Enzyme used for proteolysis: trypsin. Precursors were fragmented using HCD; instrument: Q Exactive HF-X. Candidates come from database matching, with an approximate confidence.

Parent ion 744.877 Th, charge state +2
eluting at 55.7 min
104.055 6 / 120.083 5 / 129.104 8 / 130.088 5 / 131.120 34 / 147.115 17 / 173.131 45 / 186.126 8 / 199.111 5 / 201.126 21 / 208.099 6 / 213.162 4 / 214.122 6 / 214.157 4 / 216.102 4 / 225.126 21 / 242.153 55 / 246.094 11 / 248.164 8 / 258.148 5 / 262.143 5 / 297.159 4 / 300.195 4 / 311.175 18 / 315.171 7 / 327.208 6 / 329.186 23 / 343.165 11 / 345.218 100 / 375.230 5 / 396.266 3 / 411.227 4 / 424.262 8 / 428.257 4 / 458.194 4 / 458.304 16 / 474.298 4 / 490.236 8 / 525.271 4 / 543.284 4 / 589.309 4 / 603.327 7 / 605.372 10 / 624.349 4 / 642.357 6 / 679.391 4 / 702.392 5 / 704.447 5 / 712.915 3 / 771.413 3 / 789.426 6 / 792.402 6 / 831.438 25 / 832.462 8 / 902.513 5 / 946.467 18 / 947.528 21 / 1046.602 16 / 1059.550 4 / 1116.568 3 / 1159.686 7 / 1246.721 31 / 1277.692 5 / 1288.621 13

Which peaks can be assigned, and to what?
{"imm(M)": 104.055, "y1-H2O": 129.104, "y1-NH3": 130.088, "y1": 147.115, "a2": 173.131, "b2": 201.126, "b3": 258.148, "y2": 262.143, "internal-LGN[Deamidated]G": 343.165, "y3": 375.230, "y4": 474.298, "b6-H2O": 525.271, "b6": 543.284, "y7": 831.438, "y8": 946.467, "y9": 1059.550, "y10": 1116.568, "y12": 1288.621}

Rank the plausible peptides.
* SLGN[Deamidated]GIDPMEVIDK (prob. 99%)

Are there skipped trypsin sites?
None were missed.

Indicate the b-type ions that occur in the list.
b2, b3 and b6.

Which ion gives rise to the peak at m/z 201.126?
mz=201.126; ion=b2; description=the first 2 residues (SL), charge 1+